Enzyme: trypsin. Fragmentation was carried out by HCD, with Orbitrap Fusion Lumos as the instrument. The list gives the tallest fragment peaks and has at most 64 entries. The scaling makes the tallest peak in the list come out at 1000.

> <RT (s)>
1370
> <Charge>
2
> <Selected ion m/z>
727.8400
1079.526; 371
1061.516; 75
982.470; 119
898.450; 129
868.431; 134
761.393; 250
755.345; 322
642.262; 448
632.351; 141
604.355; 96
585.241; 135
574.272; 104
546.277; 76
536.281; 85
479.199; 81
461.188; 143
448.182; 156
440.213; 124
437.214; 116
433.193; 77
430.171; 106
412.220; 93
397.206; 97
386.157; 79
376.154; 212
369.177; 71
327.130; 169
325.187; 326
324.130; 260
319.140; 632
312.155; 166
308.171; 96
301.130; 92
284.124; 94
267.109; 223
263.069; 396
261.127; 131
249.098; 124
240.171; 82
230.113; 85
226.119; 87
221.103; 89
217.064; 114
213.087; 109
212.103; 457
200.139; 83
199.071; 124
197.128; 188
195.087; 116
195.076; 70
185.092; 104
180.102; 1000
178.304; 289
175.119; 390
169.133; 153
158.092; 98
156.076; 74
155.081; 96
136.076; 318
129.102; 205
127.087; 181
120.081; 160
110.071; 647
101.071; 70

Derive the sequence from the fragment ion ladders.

Precursor at m/z 727.8400 and 2+, hence neutral mass 1453.665 Da.

y series, C-terminal residue first, counted from water plus a proton (19.018):
y2 319.140: +300.122 = a gap, perhaps H + Y, or N + W
y3 448.182: +129.042 = E
y4 585.241: +137.059 = H
y5 642.262: +57.021 = G
y6 755.345: +113.083 = L/I
y7 868.431: +113.086 = L/I
y8 982.470: +114.039 = N
y9 1079.526: +97.056 = P
The gap from the last y ion to the whole peptide (MH+) is 375.15, which corresponds to an unassigned stretch

b series from the N-terminal end, starting value H+ (1.007):
b2 261.127: +260.120 = a gap, perhaps L/I + M(+15.99), or P + Y
b3 376.154: +115.027 = D

Result: [gap 260.120]DPNLLGHE[gap 300.122], incomplete where a mass is shown. I and L are not distinguished.

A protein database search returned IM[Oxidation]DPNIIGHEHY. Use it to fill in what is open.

Gap 260.120 -> IM[Oxidation] (260.119)
Gap 300.122 -> HY (300.122)
The peptide's calculated mass is 1453.666 Da.

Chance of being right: 0.99
Labelled peaks:
immonium H 110.071
immonium Y 136.076
b2-CH4SO+ 197.128
b2+ 261.127
y2-H2O+ 301.130
internal-IGH 308.171
b3-CH4SO+ 312.155
y2+ 319.140
internal-GHE 324.130
internal-PNI 325.187
internal-DPN 327.130
b3+ 376.154
y3-H2O+ 430.171
internal-IGHE 437.214
internal-DPNI 440.213
y3+ 448.182
internal-GHEH 461.188
y4+ 585.241
internal-PNIIGH 632.351
y5+ 642.262
y6+ 755.345
y7+ 868.431
y8+ 982.470
y9-H2O+ 1061.516
y9+ 1079.526